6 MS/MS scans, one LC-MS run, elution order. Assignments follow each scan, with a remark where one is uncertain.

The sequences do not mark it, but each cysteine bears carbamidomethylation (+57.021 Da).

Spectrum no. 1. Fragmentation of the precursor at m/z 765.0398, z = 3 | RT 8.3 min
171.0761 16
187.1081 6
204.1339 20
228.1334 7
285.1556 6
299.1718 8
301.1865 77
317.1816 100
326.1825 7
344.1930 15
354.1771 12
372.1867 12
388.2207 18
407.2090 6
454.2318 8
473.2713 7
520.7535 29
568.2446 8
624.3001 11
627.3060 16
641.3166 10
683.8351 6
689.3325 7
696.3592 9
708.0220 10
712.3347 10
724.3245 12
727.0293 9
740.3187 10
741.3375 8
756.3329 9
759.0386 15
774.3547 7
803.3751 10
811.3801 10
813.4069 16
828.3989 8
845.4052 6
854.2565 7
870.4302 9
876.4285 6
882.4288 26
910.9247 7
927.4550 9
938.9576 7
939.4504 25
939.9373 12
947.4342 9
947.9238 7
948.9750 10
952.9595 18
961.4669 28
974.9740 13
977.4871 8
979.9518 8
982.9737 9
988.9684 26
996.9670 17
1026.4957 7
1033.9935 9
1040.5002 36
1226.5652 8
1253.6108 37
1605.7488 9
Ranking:
1. GGLGSP(ox)GPKGDKGEP(ox)GGPGADGVP(ox)GK, probability 70%
2. other, probability 30%
Matched peaks: int P(ox)G 171.0761; y(2)-17 187.1081; y(2) 204.1339; b(3) 228.1334; b(4) 285.1556; y(3)-18 299.1718; y(3) 317.1816; a(5) 344.1930; b(5)-18 354.1771; b(5) 372.1867; y(9)^2+ 407.2090; y(5) 473.2713; y(12)^2+ 520.7535; b(14)^2+ 627.3060; b(15)^2+ 683.8351; y(23)^3+ 689.3325; y(24)^3+ 727.0293; precursor-18^3+ 759.0386; y(9) 813.4069; y(10) 870.4302; y(19)^2+ 876.4285; b(21)^2+ 910.9247; y(11) 927.4550; b(11) 939.4504; y(21)-17^2+ 952.9595; y(21)^2+ 961.4669; b(23)-18^2+ 979.9518; b(23)^2+ 988.9684; y(12) 1040.5002; y(14) 1226.5652; b(14) 1253.6108

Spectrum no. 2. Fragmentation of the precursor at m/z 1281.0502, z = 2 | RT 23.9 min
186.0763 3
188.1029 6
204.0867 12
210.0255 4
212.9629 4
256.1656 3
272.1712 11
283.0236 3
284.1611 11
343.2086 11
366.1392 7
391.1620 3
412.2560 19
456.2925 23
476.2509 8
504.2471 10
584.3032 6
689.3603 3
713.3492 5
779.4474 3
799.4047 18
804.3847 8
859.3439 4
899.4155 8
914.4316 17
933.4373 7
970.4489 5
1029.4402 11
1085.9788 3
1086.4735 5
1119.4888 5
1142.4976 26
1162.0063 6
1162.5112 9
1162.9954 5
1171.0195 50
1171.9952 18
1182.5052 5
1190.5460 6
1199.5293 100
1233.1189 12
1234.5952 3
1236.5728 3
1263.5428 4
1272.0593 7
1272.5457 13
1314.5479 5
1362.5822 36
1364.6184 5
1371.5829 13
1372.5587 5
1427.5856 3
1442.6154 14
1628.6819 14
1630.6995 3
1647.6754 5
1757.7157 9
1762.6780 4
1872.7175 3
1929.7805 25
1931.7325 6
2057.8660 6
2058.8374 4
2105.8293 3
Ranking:
1. GYP(ox)GLKGDEGEAGDP(ox)GDDNNDIAPR, probability 75%
2. other, probability 25%
Matched peaks: y(2) 272.1712; int P(ox)GL 284.1611; y(3) 343.2086; b(4) 391.1620; int P(ox)GLK 412.2560; y(4) 456.2925; a(5) 476.2509; b(5) 504.2471; int P(ox)GLKGD 584.3032; b(7) 689.3603; y(7) 799.4047; b(8) 804.3847; y(8) 914.4316; b(9) 933.4373; y(21)^2+ 1085.9788; y(10) 1086.4735; b(11) 1119.4888; y(23)-18^2+ 1162.0063; y(23)-17^2+ 1162.5112; y(23)^2+ 1171.0195; y(11)-17 1182.5052; b(12) 1190.5460; y(11) 1199.5293; precursor-18^2+ 1272.0593; precursor-17^2+ 1272.5457; y(12) 1314.5479; b(14) 1362.5822; y(13) 1371.5829; y(14) 1442.6154; y(16) 1628.6819; b(17) 1647.6754; y(17) 1757.7157; b(18) 1762.6780; y(18) 1872.7175; y(19) 1929.7805; y(20) 2057.8660; b(21) 2105.8293

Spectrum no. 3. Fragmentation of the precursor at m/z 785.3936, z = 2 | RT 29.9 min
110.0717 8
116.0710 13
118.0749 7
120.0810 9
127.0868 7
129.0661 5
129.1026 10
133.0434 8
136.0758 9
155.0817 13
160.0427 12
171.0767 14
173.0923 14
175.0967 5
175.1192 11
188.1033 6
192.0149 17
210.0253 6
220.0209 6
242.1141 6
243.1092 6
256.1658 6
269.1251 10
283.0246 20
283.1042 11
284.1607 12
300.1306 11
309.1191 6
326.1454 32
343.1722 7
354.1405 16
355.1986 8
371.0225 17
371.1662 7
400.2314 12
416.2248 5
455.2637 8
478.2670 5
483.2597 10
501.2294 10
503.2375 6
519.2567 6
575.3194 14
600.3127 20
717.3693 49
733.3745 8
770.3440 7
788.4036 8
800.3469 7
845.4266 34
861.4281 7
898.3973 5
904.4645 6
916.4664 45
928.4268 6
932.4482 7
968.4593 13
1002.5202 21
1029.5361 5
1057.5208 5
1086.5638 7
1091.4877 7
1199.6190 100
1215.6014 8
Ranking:
1. GANGAP(ox)GIAGAP(ox)GFPGAR, probability 40%
2. GANGAP(ox)GIAGAPGFP(ox)GAR, probability 35%
3. other, probability 25%
Localization is not certain.
Matched peaks, assuming the first: imm. F 120.0810; int PG-28 127.0868; b(2) 129.0661; int PG 155.0817; int P(ox)G 171.0767; y(1) 175.1192; int GAP(ox) 242.1141; b(3) 243.1092; b(4)-17 283.1042; int P(ox)GI 284.1607; b(4) 300.1306; a(5) 343.1722; b(5)-17 354.1405; int AP(ox)GI 355.1986; b(5) 371.1662; y(4) 400.2314; int P(ox)GIAGA 483.2597; y(13)^2+ 600.3127; y(7) 717.3693; y(8) 788.4036; y(9) 845.4266; y(10) 916.4664; y(12) 1086.5638; y(13) 1199.6190

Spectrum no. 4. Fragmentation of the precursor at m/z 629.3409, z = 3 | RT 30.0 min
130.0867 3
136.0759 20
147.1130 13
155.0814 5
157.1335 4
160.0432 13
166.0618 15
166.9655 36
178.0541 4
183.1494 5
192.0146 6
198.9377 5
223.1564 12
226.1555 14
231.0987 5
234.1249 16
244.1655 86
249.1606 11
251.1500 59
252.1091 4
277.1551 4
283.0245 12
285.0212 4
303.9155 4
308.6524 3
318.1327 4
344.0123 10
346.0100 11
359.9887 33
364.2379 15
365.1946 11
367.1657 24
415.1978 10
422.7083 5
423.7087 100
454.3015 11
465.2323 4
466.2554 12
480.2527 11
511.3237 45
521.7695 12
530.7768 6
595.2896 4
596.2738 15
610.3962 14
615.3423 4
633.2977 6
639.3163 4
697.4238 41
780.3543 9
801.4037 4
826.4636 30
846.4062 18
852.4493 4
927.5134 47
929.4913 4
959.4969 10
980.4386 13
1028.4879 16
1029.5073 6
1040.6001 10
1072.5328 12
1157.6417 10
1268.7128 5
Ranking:
1. LHINHNN(deam)LTESVGPLPK selected as M+2, probability 65%
2. LHINHN(deam)NLTESVGPLPK selected as M+2, probability 20%
3. other, probability 15%
Protein: Lumican (LUM, P51884)
Protein's organism: Homo sapiens
Matched peaks, assuming the first: y(1)-17 130.0867; y(1) 147.1130; int GP 155.0814; a(2) 223.1564; y(2)-18 226.1555; int TE 231.0987; y(2) 244.1655; b(2) 251.1500; int NH 252.1091; b(3) 364.2379; b(6)^2+ 365.1946; b(7)^2+ 422.7083; y(4) 454.3015; y(5) 511.3237; y(6) 610.3962; b(5) 615.3423; y(7) 697.4238; y(8) 826.4636; y(9) 927.5134; y(10) 1040.6001

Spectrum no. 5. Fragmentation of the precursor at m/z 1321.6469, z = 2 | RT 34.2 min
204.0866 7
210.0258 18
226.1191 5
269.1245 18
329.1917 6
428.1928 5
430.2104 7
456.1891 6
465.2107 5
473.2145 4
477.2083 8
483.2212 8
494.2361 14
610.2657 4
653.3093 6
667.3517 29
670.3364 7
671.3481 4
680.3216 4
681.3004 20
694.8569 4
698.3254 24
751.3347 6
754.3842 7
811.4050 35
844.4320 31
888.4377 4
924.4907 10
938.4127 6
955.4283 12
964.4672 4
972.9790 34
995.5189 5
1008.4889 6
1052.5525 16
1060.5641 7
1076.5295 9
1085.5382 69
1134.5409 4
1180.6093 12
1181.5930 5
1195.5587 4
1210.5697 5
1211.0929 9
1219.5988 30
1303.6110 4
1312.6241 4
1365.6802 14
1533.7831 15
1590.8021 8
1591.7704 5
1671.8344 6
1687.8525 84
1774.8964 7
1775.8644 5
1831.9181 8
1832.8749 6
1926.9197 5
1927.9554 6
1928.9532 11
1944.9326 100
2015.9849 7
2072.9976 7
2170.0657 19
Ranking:
1. GFPGNPGAP(ox)GSPGPAGQQGAIGSP(ox)GPAGPR, probability 35%
2. other, probability 65%
Matched peaks: int PGA 226.1191; int PGN 269.1245; y(3) 329.1917; b(5)-17 456.1891; b(5) 473.2145; int PGAP(ox)GS 483.2212; int PGNPGA 494.2361; b(7)-17 610.2657; y(7) 667.3517; b(8)-18 680.3216; b(8)-17 681.3004; b(8) 698.3254; y(8) 754.3842; y(9) 811.4050; y(19)^2+ 844.4320; y(10) 924.4907; b(11)-17 938.4127; b(11) 955.4283; y(22)-17^2+ 964.4672; y(22)^2+ 972.9790; y(11) 995.5189; y(23)^2+ 1008.4889; y(12) 1052.5525; y(25)-18^2+ 1076.5295; y(25)^2+ 1085.5382; y(13) 1180.6093; y(28)-17^2+ 1211.0929; y(28)^2+ 1219.5988; precursor-18^2+ 1312.6241; y(15) 1365.6802; y(17) 1533.7831; y(18) 1590.8021; y(19) 1687.8525; y(20) 1774.8964; y(21) 1831.9181; y(22)-18 1926.9197; y(22) 1944.9326; y(23) 2015.9849; y(24) 2072.9976; y(25) 2170.0657

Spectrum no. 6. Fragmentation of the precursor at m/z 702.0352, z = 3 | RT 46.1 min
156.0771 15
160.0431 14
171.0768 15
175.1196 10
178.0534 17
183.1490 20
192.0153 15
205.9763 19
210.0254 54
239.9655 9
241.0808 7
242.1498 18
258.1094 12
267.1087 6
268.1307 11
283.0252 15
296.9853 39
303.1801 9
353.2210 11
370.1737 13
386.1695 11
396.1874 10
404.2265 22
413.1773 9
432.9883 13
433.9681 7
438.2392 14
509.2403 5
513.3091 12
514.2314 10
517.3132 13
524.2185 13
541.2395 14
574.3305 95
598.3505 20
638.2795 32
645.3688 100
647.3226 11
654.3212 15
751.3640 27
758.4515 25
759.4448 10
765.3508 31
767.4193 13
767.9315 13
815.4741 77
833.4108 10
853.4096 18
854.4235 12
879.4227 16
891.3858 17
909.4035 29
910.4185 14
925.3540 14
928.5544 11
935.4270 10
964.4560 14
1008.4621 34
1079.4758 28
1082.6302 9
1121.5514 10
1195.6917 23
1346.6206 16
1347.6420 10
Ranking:
1. GSP(ox)GAQGPP(ox)GAP(ox)GPLGIAGITGAR, probability 35%
2. other, probability 65%
Matched peaks: int P(ox)G 171.0768; y(1) 175.1196; int GIA 242.1498; b(3) 258.1094; int GPP(ox) 268.1307; y(3) 303.1801; int P(ox)GAQ 370.1737; b(5) 386.1695; int QGPP(ox) 396.1874; y(4) 404.2265; y(11)^2+ 513.3091; b(6) 514.2314; y(5) 517.3132; y(6) 574.3305; y(13)^2+ 598.3505; y(7) 645.3688; y(8) 758.4515; y(17)^2+ 767.4193; y(9) 815.4741; b(11)-18 891.3858; b(11) 909.4035; y(10) 928.5544; b(13) 1079.4758; y(12) 1082.6302; y(13) 1195.6917; b(16) 1346.6206

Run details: The sample is from Homo sapiens. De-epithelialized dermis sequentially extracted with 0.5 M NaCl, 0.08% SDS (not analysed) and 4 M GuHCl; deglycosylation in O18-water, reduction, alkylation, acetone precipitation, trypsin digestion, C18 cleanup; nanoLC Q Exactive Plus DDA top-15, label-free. The sample: material: dermis (de-epithelialized skin); extract: 0.5 M sodium chloride (loosely bound ECM fraction). The proteins were cleaved with trypsin.